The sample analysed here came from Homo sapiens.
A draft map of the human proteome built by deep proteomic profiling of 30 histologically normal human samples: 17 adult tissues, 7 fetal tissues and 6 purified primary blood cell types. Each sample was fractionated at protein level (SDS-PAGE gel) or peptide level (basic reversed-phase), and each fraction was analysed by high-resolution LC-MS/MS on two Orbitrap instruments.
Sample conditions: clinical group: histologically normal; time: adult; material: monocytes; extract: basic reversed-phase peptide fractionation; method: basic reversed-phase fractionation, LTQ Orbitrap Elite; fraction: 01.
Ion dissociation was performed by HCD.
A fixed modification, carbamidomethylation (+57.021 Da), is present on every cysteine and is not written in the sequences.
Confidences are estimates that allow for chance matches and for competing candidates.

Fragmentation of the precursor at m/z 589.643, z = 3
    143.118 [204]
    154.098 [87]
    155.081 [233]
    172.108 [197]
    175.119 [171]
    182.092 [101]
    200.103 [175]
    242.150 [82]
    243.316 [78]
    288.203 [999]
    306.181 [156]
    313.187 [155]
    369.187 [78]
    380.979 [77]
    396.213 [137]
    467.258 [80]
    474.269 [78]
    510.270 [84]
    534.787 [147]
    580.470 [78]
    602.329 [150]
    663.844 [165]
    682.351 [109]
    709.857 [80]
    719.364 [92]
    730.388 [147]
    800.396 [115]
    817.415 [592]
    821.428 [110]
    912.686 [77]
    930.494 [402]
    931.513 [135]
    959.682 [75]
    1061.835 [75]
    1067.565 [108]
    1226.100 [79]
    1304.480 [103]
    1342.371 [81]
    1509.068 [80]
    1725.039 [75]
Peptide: QALQTASHLSQQADLR 99%
PTMs: none; Formula: C73H123N25O26; Theoretical neutral mass: 1765.9071 Da; Share of listed intensity explained: 63%; From protein: Dolichyl-diphosphooligosaccharide--protein glycosyltransferase subunit 2 (RPN2, P04844); Position in protein: 163-178; Neutral mass: 1765.907 Da
Identified fragments: 175.119 (y1); 288.203 (y2); 474.269 (y4); 602.329 (y5); 730.388 (y6); 817.415 (y7); 930.494 (y8); 1067.565 (y9); 663.844 (y12²⁺); 200.103 (b2); 313.187 (b3); 800.396 (y7-NH3); 719.364 (y13-NH3²⁺); 182.092 (b2-H2O); 682.351 (b7-H2O); 510.270 (b10-H2O²⁺); 172.108 (a2); 242.150 (int(LQ))